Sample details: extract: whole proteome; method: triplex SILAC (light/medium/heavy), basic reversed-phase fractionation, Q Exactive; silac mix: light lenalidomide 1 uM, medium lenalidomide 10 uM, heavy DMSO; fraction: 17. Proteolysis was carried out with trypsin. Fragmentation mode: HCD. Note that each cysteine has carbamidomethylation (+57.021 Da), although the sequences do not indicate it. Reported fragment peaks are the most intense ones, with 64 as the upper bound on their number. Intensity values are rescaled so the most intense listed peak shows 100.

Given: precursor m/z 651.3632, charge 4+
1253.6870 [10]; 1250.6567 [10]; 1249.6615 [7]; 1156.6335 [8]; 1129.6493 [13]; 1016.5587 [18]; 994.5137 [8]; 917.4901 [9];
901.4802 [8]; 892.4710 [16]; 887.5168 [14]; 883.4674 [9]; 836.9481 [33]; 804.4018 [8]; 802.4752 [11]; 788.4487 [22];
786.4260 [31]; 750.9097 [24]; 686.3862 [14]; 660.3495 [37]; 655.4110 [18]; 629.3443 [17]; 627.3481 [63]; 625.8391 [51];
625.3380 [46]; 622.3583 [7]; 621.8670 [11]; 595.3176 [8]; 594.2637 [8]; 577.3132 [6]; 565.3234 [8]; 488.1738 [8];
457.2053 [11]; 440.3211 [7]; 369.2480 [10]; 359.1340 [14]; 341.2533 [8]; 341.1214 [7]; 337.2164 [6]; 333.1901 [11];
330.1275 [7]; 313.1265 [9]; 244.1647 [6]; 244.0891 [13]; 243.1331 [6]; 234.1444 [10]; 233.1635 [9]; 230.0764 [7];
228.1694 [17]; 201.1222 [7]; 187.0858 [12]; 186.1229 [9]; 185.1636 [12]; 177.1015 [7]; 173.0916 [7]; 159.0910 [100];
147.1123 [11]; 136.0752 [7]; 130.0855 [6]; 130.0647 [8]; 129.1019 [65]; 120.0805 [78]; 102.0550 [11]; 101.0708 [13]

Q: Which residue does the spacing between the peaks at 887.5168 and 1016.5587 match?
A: The residue matching the gap of 129.0419 is glutamate (E), residue mass 129.0426.

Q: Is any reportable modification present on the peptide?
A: Negative.

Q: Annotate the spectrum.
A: y1 (147.1123), y2 (234.1444), y6 (660.3495), y7 (788.4487), y8 (887.5168), y9 (1016.5587), y10 (1129.6493), y10^2 (565.3234), y11^2 (621.8670), y12^2 (686.3862), y13^2 (750.9097), y14^2 (786.4260), y15^2 (836.9481), b2 (228.1694), b3 (341.2533), b4 (440.3211), b7 (655.4110), b8 (802.4752), y1-H2O (129.1019), y1-NH3 (130.0855), y16-NH3^2 (892.4710), y18-NH3^2 (994.5137), int(AEE) (330.1275), Imm-Q (101.0708), Imm-E (102.0550), Imm-F (120.0805)

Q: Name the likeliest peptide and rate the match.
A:
  VKLVSAGFQTAEELLEVKPSELSK (secure)